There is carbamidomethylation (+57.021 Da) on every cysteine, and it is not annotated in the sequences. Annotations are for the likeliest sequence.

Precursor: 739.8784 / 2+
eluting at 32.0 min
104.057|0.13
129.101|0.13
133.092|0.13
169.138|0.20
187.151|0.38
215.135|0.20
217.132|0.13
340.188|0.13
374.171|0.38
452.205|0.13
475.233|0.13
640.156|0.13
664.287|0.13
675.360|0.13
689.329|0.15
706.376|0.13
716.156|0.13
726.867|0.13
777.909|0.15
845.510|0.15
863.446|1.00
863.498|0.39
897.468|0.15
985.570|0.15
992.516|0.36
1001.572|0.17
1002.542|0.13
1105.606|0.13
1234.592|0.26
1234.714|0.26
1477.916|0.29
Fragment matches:
y7 863.446
y8 992.516
y9 1105.606
b3 374.171
int(LEP) 340.188
Putative peptide: LMELEPSDYILR
Probability correct: 90%
Elemental formula: C66H107N15O21S
Monoisotopic mass: 1477.7487 Da
Intensity explained: 30%
Backbone bonds with an ion: 3 of 11
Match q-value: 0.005
Neutral mass: 1477.742 Da
Order taken from the database: L1-E3, P6-R12

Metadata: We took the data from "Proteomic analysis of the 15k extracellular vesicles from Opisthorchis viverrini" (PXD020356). Biological source: Opisthorchis viverrini. Sample details: material: extracellular vesicles pelleting at 15,000 g (microvesicles); extract: EV cargo (luminal) proteins. Proteolytic enzyme: trypsin. The experiment used TripleTOF 6600 as its mass spectrometer.